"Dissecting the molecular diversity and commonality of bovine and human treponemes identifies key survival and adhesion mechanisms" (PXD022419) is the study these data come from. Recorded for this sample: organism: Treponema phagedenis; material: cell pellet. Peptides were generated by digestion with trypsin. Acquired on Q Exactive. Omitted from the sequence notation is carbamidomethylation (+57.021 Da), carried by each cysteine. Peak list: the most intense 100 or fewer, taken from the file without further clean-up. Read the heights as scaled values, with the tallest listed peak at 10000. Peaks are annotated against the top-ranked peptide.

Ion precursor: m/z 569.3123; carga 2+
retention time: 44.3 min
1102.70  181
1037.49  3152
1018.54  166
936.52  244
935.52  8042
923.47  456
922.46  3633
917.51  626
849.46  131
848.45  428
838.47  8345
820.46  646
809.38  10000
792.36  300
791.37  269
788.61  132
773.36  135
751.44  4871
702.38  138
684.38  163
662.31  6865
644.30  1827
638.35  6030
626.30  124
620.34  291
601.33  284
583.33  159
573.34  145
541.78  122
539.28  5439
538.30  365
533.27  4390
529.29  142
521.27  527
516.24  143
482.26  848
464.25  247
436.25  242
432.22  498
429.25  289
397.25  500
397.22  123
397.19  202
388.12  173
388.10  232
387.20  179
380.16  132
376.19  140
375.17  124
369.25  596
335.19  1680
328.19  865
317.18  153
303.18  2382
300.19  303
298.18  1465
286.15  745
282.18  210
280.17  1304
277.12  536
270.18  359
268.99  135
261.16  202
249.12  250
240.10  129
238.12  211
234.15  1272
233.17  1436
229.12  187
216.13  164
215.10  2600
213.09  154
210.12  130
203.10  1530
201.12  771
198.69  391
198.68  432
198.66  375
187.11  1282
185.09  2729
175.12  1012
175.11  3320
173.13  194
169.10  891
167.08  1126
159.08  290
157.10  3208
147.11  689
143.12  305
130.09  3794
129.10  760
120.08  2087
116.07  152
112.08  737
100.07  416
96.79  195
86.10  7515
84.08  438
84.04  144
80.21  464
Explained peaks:
147.11  y_1
234.15  y_2
335.19  y_3
482.26  y_4
539.28  y_5
638.35  y_6
751.44  y_7
838.47  y_8
935.52  y_9
203.10  b_2
129.10  y_1-18
130.09  y_1-17
216.13  y_2-18
317.18  y_3-18
464.25  y_4-18
521.27  y_5-18
620.34  y_6-18
820.46  y_8-18
917.51  y_9-18
185.09  b_2-18
175.11  a_2
157.10  int(VG)
173.13  int(SI-28)
201.12  int(SI)
249.12  int(FT)
270.18  int(IVG)
280.17  int(PSI-18)
282.18  int(SIV-18)
298.18  int(PSI)
300.19  int(SIV)
397.25  int(PSIV)
601.33  int(PSIVGF)
84.08  imm K-17
86.10  imm L/I
120.08  imm F
936.52  y_9+i
Hits: {"TTPSIVGFTSK": "99%"}
Modified residues: none
Elemental formula: C51H84N12O17
Calculated mass: 1136.6077 Da
Mass error: +2.0 ppm
Share of listed intensity explained: 57%
Backbone bonds with an ion: 9 of 10
Order taken from the database: none